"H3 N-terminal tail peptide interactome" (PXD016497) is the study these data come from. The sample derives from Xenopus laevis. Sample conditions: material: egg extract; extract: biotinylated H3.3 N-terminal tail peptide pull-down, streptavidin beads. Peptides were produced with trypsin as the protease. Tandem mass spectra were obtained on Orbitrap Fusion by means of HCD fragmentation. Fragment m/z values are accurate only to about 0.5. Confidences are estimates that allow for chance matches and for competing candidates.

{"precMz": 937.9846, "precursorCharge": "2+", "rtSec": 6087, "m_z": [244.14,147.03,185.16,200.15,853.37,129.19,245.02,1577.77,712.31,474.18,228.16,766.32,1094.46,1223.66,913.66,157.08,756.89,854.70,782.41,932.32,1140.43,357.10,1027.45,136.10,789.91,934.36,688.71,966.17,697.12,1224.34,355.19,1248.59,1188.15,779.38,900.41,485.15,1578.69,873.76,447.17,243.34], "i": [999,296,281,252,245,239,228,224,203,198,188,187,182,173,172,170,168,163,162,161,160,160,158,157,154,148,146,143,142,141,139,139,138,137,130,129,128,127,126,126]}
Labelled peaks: y_1-H2O 129.19 | y_1 147.03 | a_2 157.08 | b_2 185.16 | y_7 782.41 | y_8 853.37 | y_10 1094.46 | y_11 1223.66 | y_14 1577.77 | y_14 iso1 1578.69
Best hit: ALIPAWEQLAASFQDSK, probability 0.99
PTMs: none
Chemical formula: C86H131N21O26
Error: -1.5 ppm
Explained intensity: 27%
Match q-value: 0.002
From protein: Thioredoxin domain-containing protein 5 (txndc5.S, A0A1L8FS49)
Taxon: Xenopus laevis
Precursor neutral mass: 1873.955 Da
Residues the ladder does not order: A1-L2, P4-W6, Q8-L9, A11-S16